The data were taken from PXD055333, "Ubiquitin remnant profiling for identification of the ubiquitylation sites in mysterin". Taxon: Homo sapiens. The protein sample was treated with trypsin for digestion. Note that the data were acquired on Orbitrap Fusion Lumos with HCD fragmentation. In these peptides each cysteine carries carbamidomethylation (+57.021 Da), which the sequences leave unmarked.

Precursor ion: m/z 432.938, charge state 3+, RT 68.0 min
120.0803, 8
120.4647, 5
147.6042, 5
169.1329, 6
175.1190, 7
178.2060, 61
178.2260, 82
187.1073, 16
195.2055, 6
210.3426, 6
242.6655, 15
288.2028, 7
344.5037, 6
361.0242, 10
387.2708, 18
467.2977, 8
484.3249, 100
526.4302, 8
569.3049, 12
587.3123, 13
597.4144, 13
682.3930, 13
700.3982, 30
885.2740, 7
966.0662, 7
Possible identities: {"K[+114.0429]GVTSILPVLR": 0.99}
Mods: a diglycine remnant of ubiquitin on K1 | Molecular formula: C58H105N17O16 | Calculated mass: 1295.7925 Da | Explained intensity: 48% | Organism: Homo sapiens
Ion assignments:
  175.1190 y1
  242.6655 y4^2
  288.2028 y2
  387.2708 y3
  467.2977 y4-17
  484.3249 y4
  569.3049 b5-18
  587.3123 b5
  682.3930 b6-18
  700.3982 b6